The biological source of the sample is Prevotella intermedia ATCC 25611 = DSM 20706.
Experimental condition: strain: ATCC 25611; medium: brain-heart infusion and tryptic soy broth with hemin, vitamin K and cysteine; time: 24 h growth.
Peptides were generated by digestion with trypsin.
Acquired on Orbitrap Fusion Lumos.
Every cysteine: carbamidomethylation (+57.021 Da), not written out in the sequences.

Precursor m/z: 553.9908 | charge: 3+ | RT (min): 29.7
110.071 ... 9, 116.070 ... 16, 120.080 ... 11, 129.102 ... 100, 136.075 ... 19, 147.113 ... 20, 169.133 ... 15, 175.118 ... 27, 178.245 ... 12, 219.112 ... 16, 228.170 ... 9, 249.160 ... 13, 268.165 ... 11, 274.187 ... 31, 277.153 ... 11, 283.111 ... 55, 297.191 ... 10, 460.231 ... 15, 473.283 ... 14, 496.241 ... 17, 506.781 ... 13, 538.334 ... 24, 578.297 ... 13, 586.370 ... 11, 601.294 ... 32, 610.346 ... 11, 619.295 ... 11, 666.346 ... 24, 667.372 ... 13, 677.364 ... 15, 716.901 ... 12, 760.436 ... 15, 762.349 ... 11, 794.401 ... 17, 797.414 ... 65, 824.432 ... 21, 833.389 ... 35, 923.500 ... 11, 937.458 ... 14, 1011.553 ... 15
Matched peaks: 147.113 is y1 +K; 578.297 is y5; 677.364 is y6 +V; 824.432 is y7 +F; 923.500 is y8 +V; 610.346 is y11 2+ +PAK; 667.372 is y12 2+ +N; 716.901 is y13 2+ +V; 228.170 is b2 +VK; 538.334 is b5 +VNP; 129.102 is y1-H2O; 760.436 is y7-CH4SO; 120.080 is immonium F
Candidates, best first:
1. VKVNPAKVFVNGM(+15.99)LK (0.99)
Mods: oxidation on M13
Elemental formula: C76H130N20O19S
Precursor error: -2.2 ppm
Matched intensity: 34%
Bond coverage: 9 of 14
Observed mass: 1658.951 Da